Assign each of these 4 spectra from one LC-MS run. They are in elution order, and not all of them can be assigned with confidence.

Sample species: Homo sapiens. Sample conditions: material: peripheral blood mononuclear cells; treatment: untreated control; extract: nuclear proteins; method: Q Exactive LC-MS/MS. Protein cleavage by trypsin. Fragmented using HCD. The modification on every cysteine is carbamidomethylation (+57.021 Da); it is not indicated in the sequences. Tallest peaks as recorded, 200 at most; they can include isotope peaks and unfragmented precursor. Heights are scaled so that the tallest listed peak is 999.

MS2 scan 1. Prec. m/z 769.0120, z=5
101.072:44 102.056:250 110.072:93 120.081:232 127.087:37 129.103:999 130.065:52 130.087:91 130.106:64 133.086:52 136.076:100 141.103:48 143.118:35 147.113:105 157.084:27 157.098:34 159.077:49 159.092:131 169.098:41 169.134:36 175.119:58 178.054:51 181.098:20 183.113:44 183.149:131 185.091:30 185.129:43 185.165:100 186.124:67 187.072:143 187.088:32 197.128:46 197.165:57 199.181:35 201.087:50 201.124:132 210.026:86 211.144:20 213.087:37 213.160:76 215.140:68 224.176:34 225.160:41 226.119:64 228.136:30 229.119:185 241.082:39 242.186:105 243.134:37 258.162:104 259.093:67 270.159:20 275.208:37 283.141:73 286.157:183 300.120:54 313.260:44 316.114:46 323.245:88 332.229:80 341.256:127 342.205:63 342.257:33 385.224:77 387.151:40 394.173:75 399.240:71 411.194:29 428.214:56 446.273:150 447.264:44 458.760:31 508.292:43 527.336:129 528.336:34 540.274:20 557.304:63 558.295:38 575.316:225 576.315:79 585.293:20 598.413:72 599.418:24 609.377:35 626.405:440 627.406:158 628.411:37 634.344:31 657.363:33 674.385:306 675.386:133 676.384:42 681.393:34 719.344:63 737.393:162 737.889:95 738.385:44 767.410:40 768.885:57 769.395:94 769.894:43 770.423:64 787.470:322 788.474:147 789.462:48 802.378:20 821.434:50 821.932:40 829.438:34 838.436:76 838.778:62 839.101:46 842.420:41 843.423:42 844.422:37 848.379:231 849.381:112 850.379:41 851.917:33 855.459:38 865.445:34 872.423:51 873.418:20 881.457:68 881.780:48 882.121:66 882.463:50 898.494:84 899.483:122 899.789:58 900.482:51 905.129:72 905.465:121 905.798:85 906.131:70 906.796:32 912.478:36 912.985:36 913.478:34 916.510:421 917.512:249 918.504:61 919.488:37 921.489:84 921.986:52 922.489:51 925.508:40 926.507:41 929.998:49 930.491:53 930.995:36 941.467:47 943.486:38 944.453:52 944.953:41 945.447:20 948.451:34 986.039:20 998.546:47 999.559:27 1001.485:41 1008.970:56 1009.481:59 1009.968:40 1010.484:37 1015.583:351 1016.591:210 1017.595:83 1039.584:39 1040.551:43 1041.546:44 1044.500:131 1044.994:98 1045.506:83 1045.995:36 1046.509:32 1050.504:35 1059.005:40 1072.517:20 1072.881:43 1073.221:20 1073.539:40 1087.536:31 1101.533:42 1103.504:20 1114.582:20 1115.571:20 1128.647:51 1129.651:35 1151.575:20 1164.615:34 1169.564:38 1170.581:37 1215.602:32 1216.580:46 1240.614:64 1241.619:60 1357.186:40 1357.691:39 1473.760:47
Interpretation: KLVWVPSDKSGFEPASLKEEVGEEAIVELVENGKK (0.99)
Modifications: none
Elemental formula: C173H278N42O56
Theoretical neutral mass: 3840.0197 Da
Bond coverage: 22 of 34
Observed mass: 3840.024 Da
Peaks accounted for:
102.056	immonium E
120.081	immonium F
129.103	y1-H2O
130.087	y1-NH3
130.106	y1-H2O isotope
141.103	int(PA-CO)
147.113	y1
157.098	int(VG)
159.077	int(AS)
159.092	immonium W
169.098	int(PA)
169.134	int(VP-CO)
183.113	int(SL-H2O)
185.091	int(PS)
185.129	int(AI)
185.165	int(LV-CO)
186.124	int(GK)
187.072	int(GE)
197.128	int(VP)
201.087	int(EA)
201.124	int(SL)
213.160	int(LV)
215.140	int(EL-CO)
224.176	b2-H2O
225.160	b2-NH3
229.119	int(EV)
241.082	int(EE-H2O)
242.186	b2
243.134	int(EL)
258.162	int(VW-CO)
259.093	int(EE)
275.208	y2
286.157	int(VW)
300.120	int(PSD)
313.260	a3
316.114	int(GEE)
323.245	b3-H2O
332.229	y3
341.256	b3
342.205	int(IVE)
342.257	b3 isotope
385.224	int(VWV)
387.151	int(GEEA)
399.240	int(LVW)
428.214	int(PSDK)
446.273	y4
458.760	y8 2+
508.292	y9 2+
527.336	b4
528.336	b4 isotope
557.304	y5-H2O
558.295	y5-NH3
575.316	y5
576.315	y5 isotope
609.377	b5-NH3
626.405	b5
627.406	b5 isotope
628.411	b5 2nd isotope
657.363	b18 3+
674.385	y6
675.386	y6 isotope
676.384	y6 2nd isotope
737.393	b13 2+
737.889	b13 2+ isotope
738.385	b13 2+ 2nd isotope
787.470	y7
788.474	y7 isotope
821.434	b15 2+
821.932	b15 2+ isotope
838.436	b23 3+
881.457	b24 3+
898.494	y8-H2O
899.483	y8-NH3
900.482	y8-NH3 isotope
905.129	b25 3+
905.465	b25 3+ isotope
905.798	b25 3+ 2nd isotope
906.131	b25 3+ 3rd isotope
912.478	b17-H2O 2+
912.985	b17-H2O 2+ isotope
916.510	y8
917.512	y8 isotope
921.489	b17 2+
921.986	b17 2+ isotope
922.489	b17 2+ 2nd isotope
925.508	b8
926.507	b8 isotope
998.546	y9-NH3
999.559	y9-NH3 isotope
1015.583	y9
1016.591	y9 isotope
1017.595	y9 2nd isotope
1041.546	b19-NH3 2+
1114.582	b20 2+
1128.647	y10
1129.651	y10 isotope
1357.186	b25 2+
1357.691	b25 2+ isotope
1473.760	b13

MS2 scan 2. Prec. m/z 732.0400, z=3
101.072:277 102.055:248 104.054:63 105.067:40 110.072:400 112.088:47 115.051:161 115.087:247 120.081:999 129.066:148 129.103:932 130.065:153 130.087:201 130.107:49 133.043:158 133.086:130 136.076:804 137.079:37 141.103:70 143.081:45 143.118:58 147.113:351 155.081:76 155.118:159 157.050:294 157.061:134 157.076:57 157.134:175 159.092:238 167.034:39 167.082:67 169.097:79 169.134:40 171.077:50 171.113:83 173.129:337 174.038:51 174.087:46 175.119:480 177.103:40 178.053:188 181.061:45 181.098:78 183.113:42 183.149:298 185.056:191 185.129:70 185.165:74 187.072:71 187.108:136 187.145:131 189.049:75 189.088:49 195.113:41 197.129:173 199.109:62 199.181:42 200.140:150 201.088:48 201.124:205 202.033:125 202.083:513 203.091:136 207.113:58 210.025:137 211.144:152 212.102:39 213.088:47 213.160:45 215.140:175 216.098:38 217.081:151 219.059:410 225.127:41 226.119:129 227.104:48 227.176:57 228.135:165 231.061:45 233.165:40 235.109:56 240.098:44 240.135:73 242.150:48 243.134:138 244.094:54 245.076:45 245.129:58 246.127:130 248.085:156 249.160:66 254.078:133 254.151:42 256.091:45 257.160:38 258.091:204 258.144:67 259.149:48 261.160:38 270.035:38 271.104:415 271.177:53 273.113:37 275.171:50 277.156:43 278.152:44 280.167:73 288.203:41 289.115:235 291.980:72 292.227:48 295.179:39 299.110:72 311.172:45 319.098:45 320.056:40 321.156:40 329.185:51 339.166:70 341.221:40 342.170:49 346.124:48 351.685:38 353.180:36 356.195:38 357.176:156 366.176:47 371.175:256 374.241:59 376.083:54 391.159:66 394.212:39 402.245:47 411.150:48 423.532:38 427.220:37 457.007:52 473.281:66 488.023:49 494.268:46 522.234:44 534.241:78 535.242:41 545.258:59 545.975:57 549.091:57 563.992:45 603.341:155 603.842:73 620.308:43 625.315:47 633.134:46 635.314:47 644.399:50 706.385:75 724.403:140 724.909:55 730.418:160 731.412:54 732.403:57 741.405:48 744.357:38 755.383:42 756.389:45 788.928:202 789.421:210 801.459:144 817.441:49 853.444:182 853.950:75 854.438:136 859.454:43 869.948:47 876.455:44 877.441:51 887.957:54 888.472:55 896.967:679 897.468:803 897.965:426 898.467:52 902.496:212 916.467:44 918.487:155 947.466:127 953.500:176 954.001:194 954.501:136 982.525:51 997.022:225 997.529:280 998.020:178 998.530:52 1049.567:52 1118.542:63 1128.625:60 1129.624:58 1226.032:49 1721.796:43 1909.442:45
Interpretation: SNSISEELERFTASGIANLR (0.99)
Modifications: none
Elemental formula: C92H152N28O34
Theoretical neutral mass: 2193.1026 Da
Bond coverage: 15 of 19
Observed mass: 2193.098 Da
Peaks accounted for:
102.055	immonium E
112.088	immonium R-NH3
120.081	immonium F
174.087	a2
175.119	y1
185.056	b2-NH3
202.083	b2
216.098	int(ASG)
240.135	int(SGI-H2O)
242.150	int(GIA)
258.144	int(SGI)
271.104	b3-H2O
271.177	y2-NH3
288.203	y2
289.115	b3
329.185	int(ASGI)
346.124	int(SEE)
356.195	int(GIAN)
402.245	y3
473.281	y4
603.341	y11 2+
603.842	y11 2+ isotope
724.403	y13 2+
724.909	y13 2+ isotope
730.418	y7
788.928	y14 2+
801.459	y8
853.444	y15 2+
853.950	y15 2+ isotope
887.957	y16-H2O 2+
896.967	y16 2+
897.468	y16 2+ isotope
897.965	y16 2+ 2nd isotope
898.467	y16 2+ 3rd isotope
902.496	y9
953.500	y17 2+
954.001	y17 2+ isotope
954.501	y17 2+ 2nd isotope
997.022	y18 2+
997.529	y18 2+ isotope
1049.567	y10

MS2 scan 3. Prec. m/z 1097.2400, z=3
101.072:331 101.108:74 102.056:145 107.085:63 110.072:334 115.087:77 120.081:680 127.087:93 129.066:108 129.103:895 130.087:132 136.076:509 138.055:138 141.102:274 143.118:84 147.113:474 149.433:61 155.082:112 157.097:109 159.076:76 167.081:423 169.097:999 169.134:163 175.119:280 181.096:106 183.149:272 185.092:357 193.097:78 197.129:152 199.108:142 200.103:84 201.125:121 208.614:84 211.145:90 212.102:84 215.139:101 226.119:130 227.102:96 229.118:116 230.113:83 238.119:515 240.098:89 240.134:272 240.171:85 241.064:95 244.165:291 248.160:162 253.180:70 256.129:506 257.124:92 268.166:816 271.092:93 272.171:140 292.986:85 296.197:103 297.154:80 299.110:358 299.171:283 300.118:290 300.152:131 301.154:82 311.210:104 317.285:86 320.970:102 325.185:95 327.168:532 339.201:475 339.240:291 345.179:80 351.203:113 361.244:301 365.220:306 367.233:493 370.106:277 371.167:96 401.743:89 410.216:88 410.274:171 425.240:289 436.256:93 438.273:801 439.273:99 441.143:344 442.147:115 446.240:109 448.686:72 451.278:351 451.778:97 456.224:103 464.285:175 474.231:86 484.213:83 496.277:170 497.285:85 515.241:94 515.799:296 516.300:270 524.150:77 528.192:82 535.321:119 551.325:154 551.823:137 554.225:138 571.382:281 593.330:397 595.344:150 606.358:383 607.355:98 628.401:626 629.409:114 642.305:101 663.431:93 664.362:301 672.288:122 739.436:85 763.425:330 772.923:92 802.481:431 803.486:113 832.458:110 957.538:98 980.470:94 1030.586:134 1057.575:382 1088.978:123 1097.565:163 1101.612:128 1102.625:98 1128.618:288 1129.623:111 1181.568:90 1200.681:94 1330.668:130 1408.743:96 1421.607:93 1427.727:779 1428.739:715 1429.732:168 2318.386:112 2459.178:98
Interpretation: PAVVAPAPVVEAVSTPSAAFPSDATAEQGPILTK picked at isotope +1 (0.90)
Modifications: none
Elemental formula: C148H238N36O48
Theoretical neutral mass: 3287.7289 Da
Bond coverage: 19 of 33
Observed mass: 3288.698 Da (M+1 peak)
Peaks accounted for:
101.072	immonium Q
101.108	immonium K
102.056	immonium E
120.081	immonium F
129.103	y1-H2O
130.087	y1-NH3
141.102	a2
147.113	y1
169.097	b2
212.102	int(SAA-H2O)
230.113	int(SAA)
238.119	int(PSA-H2O)
240.134	int(APA)
240.171	a3
248.160	y2
256.129	int(PSA)
268.166	b3
296.197	int(PVV)
300.118	int(PSD)
300.152	int(VEA)
327.168	int(PSAA)
339.201	int(VAPA)
339.240	a4
361.244	y3
365.220	int(PAPV)
367.233	b4
410.274	a5
425.240	int(PVVE)
438.273	b5
439.273	b5 isotope
464.285	int(PAPVV)
474.231	int(PSAAF)
496.277	int(PVVEA)
497.285	int(PVVEA) isotope
535.321	b6
571.382	y5
593.330	int(PAPVVE)
595.344	int(PVVEAV)
606.358	b7
628.401	y6
629.409	y6 isotope
739.436	y7-NH3
802.481	b9
803.486	b9 isotope
1030.586	b11
1057.575	y10
1101.612	b12
1102.625	b12 isotope
1128.618	y11
1129.623	y11 isotope
1200.681	b13
1330.668	y13
1427.727	y14
1428.739	y14 isotope
1429.732	y14 2nd isotope

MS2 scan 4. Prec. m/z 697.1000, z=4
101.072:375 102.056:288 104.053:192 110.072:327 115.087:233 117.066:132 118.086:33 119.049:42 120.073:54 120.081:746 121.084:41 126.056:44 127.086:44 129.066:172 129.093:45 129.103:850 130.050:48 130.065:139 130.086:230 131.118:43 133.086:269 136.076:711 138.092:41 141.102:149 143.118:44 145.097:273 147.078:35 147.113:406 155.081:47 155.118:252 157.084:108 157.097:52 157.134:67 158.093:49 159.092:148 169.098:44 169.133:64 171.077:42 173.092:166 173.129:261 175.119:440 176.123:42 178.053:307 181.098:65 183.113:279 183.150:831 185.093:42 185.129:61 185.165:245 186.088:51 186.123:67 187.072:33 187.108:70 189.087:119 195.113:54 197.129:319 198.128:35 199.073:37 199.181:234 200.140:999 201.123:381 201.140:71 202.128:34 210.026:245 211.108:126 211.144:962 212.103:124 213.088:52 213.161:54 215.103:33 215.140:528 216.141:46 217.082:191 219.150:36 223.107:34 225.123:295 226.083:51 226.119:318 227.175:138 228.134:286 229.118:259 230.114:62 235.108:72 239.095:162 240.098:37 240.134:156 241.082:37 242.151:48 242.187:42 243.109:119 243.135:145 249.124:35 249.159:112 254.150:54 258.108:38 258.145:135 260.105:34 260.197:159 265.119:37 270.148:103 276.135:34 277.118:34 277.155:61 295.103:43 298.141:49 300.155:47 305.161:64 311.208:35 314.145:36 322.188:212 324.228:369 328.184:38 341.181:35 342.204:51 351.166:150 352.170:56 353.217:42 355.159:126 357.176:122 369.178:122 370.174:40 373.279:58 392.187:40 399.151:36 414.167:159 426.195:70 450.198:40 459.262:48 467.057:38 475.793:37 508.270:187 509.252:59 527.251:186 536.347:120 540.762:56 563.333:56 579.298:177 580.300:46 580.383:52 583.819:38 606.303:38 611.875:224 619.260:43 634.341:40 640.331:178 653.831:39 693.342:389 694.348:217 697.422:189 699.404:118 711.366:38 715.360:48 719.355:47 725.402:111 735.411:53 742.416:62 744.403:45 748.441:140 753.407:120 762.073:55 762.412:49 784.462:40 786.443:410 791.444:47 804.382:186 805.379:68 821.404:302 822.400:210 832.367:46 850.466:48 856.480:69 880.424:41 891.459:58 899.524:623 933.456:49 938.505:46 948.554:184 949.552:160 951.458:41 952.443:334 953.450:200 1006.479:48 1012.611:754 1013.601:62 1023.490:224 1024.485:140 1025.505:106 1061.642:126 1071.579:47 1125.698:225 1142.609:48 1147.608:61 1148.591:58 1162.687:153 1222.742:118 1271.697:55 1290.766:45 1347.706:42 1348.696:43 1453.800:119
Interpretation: NLEGAN(deam)QHVSKELLDLAMQNAWFR (0.50); or NLEGANQ(deam)HVSKELLDLAMQNAWFR (0.30); or NLEGANQHVSKELLDLAMQNAWFR picked at isotope +1 (0.05); or N(deam)LEGANQHVSKELLDLAMQNAWFR (0.05)
Observed mass: 2784.371 Da
Peaks accounted for, taking the likeliest candidate:
101.072	immonium Q
102.056	immonium E
104.053	immonium M
110.072	immonium H
120.081	immonium F
121.084	immonium F isotope
158.093	y1-NH3
159.092	immonium W
175.119	y1
176.123	y1 isotope
200.140	a2
201.140	a2 isotope
211.108	b2-NH3
228.134	b2
240.098	int(EGA-H2O)
258.108	int(EGA)
300.155	int(LEG)
305.161	y2-NH3
314.145	int(QNA)
322.188	y2
342.204	int(LLD)
357.176	b3
508.270	y3
579.298	y4
580.300	y4 isotope
693.342	y5
694.348	y5 isotope
711.366	b13 2+
804.382	y6-NH3
805.379	y6-NH3 isotope
821.404	y6
822.400	y6 isotope
952.443	y7
953.450	y7 isotope
1023.490	y8